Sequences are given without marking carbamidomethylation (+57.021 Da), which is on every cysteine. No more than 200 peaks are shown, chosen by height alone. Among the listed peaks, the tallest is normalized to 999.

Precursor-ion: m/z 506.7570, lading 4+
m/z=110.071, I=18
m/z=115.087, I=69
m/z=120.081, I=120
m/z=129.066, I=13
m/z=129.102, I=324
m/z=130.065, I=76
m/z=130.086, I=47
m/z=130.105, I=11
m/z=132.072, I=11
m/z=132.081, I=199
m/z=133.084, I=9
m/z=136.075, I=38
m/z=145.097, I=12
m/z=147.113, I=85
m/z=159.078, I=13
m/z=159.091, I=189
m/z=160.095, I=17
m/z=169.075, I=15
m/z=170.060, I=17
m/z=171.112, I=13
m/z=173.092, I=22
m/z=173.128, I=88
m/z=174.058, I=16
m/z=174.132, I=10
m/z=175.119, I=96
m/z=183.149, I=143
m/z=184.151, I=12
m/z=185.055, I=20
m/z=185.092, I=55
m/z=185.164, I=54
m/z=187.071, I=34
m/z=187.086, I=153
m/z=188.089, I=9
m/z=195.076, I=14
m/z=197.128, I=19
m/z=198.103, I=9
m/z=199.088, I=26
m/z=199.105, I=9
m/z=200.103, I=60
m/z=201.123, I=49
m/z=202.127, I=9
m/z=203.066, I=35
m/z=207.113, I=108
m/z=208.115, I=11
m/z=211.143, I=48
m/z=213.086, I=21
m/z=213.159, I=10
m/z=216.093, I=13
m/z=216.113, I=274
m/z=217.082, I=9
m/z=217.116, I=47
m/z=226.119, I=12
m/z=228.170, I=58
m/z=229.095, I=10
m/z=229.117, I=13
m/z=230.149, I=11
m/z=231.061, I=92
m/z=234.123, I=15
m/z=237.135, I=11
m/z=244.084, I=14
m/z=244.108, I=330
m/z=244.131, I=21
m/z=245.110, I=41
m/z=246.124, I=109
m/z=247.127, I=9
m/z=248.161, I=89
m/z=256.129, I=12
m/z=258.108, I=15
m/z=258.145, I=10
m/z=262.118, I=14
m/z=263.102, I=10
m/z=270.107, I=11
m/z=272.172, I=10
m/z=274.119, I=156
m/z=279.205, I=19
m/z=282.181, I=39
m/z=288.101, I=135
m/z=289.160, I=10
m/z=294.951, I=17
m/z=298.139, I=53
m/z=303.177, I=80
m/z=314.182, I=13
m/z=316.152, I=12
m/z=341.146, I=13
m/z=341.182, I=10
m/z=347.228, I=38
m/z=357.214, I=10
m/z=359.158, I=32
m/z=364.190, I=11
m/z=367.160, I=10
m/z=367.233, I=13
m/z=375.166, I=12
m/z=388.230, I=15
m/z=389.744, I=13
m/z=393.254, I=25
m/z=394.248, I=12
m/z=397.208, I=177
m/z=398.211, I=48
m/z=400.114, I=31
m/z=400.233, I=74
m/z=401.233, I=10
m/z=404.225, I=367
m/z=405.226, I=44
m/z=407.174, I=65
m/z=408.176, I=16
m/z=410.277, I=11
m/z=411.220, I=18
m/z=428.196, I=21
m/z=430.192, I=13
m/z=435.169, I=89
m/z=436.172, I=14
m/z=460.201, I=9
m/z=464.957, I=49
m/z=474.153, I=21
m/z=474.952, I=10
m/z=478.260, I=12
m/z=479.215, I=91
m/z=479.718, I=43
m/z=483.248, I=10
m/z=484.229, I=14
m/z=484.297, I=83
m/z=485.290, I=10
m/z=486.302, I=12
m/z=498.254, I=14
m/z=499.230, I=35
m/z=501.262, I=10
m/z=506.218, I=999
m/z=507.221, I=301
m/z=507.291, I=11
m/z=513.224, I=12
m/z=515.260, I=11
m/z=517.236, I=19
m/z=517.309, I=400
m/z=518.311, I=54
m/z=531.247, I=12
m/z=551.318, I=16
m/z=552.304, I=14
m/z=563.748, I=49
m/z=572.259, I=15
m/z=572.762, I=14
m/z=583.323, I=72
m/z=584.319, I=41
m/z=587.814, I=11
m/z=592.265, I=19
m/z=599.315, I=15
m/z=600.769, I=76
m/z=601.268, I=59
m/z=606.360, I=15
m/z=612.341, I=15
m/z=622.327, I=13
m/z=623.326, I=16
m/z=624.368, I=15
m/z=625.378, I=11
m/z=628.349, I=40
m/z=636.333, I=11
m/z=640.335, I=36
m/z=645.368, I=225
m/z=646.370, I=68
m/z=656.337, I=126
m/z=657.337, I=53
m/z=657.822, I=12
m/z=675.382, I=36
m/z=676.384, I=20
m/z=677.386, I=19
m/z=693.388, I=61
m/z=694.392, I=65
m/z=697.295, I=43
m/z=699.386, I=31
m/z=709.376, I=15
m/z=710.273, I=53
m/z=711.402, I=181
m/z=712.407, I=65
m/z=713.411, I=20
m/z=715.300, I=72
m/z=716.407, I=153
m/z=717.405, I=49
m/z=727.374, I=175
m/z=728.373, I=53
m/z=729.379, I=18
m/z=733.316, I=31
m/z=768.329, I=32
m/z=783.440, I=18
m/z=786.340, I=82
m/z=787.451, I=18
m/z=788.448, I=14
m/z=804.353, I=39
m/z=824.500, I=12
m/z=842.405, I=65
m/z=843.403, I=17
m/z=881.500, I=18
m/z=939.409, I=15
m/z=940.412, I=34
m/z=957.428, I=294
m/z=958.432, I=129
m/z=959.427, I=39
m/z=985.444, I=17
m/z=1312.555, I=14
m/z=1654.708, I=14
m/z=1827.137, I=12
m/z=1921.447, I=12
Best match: VKPIADSLGWN[Deamidated]DAGDHVTK (very strong, 99%)
Elemental formula: C89H138N24O30
Mass error: -1.1 ppm
Bond coverage: 14 of 18
Protein's organism: Homo sapiens
Residues whose order the peaks leave open: V1-K2, P3-D6
Assignments:
110.071  Imm-H
129.102  y1-H2O
130.086  y1-NH3
130.105  y1-H2O isotope
147.113  y1
159.091  Imm-W
160.095  Imm-W isotope
211.143  b2-NH3
228.170  b2
230.149  y2-H2O
248.161  y2
258.145  int(SLG)
282.181  int(PIA)
298.139  int(DSL-H2O)
316.152  int(DSL)
347.228  y3
364.190  y7++
397.208  int(PIAD)
398.211  int(PIAD) isotope
410.277  int(KPIA)
479.215  y9++
479.718  y9++ isotope
484.297  y4
563.748  y10-NH3++
572.259  y10++
572.762  y10++ isotope
592.265  y11-NH3++
599.315  y5
600.769  y11++
601.268  y11++ isotope
606.360  b6-H2O
624.368  b6
656.337  y6
657.337  y6 isotope
693.388  b7-H2O
709.376  y7-H2O
711.402  b7
712.407  b7 isotope
713.411  b7 2nd isotope
727.374  y7
728.373  y7 isotope
729.379  y7 2nd isotope
824.500  b8
842.405  y8
843.403  y8 isotope
881.500  b9
939.409  y9-H2O
940.412  y9-NH3
957.428  y9
958.432  y9 isotope
959.427  y9 2nd isotope

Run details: The specimen is from Homo sapiens. Fragmentation mode: HCD.